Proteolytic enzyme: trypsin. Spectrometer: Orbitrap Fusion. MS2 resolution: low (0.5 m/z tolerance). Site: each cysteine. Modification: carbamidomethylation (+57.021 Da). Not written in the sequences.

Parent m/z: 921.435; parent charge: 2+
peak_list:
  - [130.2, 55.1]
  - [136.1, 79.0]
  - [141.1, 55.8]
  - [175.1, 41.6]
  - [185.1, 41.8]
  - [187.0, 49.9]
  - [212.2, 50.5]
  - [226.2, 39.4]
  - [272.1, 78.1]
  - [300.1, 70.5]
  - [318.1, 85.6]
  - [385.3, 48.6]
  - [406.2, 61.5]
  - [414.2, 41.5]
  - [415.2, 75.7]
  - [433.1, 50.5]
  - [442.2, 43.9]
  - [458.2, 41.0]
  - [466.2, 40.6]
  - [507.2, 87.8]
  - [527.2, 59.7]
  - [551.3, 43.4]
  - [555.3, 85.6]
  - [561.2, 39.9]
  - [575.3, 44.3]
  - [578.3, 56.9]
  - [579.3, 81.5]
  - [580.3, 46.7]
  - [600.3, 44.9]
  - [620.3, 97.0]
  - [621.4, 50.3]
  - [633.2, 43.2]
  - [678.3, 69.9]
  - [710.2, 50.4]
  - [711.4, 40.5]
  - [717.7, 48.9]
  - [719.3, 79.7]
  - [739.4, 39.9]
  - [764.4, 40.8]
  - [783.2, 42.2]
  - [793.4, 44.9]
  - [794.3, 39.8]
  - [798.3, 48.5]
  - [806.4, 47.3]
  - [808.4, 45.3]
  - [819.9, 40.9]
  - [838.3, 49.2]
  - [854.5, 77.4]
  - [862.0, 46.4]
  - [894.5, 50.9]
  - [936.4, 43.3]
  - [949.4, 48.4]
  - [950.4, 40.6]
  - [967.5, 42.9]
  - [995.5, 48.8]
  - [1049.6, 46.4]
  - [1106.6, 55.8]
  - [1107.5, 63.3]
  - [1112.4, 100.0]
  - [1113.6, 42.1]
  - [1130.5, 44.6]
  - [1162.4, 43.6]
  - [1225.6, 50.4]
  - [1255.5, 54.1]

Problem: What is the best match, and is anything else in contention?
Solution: LWSDDIYDDVLTCVK (99%)

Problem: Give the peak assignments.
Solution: immonium Y (136.1); a_2 (272.1); b_2 (300.1); y_3 (406.2); y_4 (507.2); y_5 (620.3); y_5 M+1 (621.4); y_6 (719.3); y_8 (949.4); y_9 (1112.4); y_10 (1225.6)

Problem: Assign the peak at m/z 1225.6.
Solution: At m/z 1225.6: y_10, corresponding to the last 10 residues (IYDDVLTCVK), charge 1+.